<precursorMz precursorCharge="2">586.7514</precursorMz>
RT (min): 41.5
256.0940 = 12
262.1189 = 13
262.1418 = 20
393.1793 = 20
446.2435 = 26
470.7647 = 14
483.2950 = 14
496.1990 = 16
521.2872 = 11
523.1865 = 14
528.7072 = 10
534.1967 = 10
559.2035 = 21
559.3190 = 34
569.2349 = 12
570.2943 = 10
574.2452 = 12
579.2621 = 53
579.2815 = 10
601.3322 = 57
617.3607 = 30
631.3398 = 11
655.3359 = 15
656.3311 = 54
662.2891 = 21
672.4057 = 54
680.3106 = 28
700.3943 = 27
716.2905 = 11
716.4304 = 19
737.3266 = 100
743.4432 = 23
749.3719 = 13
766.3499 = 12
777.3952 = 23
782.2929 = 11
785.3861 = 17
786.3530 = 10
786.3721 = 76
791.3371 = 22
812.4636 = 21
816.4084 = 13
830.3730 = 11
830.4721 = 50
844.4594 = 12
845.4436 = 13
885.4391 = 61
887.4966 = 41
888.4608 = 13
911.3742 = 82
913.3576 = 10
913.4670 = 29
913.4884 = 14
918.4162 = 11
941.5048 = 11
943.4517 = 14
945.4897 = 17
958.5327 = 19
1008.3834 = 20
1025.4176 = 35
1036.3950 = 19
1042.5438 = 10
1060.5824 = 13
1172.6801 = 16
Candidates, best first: {"FNC[Propionamide]GTWMDK": "almost certain, 99%"}
Mods: propionamide on C3 | Elemental formula: C51H73N13O15S2 | Calculated monoisotopic mass: 1171.4791 Da | Mass error: +7.8 ppm | Explained intensity: 26% | Bonds covered: 7 of 8 | Source protein: Glycogen debranching enzyme (AGL, P35573) | Position in protein: 1254-1262 | Organism: Homo sapiens | Precursor neutral mass: 1171.488 Da | Residues the ladder does not order: D8-K9
Matched peaks:
- 262.1189: b2
- 262.1418: y2
- 393.1793: y3
- 579.2621: y4
- 662.2891: y5-H2O
- 680.3106: y5
- 737.3266: y6
- 911.3742: y7
- 1008.3834: b8-H2O
- 1025.4176: y8

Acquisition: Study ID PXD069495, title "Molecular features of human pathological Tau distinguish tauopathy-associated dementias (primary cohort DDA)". Sample species: Homo sapiens. The sample: material: cerebral cortex; clinical group: chronic traumatic encephalopathy; extract: sarkosyl-insoluble fraction. Digested with trypsin. MS instrument: timsTOF Pro.